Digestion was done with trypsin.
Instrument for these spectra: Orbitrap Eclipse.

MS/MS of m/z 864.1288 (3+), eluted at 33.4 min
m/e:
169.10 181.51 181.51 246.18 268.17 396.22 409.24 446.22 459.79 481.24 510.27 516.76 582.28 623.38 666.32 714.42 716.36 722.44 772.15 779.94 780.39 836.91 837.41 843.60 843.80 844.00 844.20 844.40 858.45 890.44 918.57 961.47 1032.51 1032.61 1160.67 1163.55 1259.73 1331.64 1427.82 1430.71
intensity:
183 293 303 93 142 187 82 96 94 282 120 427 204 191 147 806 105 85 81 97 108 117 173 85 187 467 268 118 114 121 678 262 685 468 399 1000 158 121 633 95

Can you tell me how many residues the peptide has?
Number of residues: 25.

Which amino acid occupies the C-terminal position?
K, that is, lysine.

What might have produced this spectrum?
LVDHGPEAAAAMPAVQNPVVTLYVK
Posterior probability: 0.99
Alternative assignments: none in contention

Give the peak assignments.
169.10	internal PA
246.18	y2
268.17	internal PAV
396.22	internal PAVQ
409.24	y3
459.79	y8^2+
481.24	b10^2+
510.27	internal PAVQN
516.76	b11^2+
582.28	b12^2+
623.38	y5
666.32	b14^2+
714.42	y13^2+
722.44	y6
779.94	y14^2+
836.91	b17^2+
837.41	b17^2+ isotope
858.45	parent-17^3+
890.44	b9
918.57	y8
961.47	b10
1032.51	b11
1032.61	y9
1160.67	y10
1163.55	b12
1259.73	y11
1331.64	b14
1427.82	y13
1430.71	b15

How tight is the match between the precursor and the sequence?
Calculation gives m/z 864.1281, hence an error of +0.8 ppm.

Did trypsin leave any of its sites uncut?
It has none.